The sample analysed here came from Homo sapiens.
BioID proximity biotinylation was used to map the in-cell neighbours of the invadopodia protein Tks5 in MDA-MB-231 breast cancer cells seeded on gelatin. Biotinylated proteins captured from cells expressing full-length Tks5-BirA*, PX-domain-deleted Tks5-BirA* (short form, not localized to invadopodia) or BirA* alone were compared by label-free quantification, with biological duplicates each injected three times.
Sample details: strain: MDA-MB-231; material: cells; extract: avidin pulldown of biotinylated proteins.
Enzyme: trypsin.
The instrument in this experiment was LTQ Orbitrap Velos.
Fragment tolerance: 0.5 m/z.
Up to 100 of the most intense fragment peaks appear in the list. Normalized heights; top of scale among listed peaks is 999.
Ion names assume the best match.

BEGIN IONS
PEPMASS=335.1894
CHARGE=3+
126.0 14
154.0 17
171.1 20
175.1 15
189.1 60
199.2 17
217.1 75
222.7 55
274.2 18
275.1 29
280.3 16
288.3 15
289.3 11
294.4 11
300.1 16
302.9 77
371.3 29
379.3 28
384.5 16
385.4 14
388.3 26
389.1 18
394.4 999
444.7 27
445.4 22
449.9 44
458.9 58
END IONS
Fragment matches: y7 2+ at 394.4 | y8 2+ at 444.7 | b2 at 217.1 | b4 2+ at 222.7 | a2 at 189.1
What it could be:
1. DTVKQGISR [0.80]
2. something else [0.20]
Precursor neutral mass: 1002.546 Da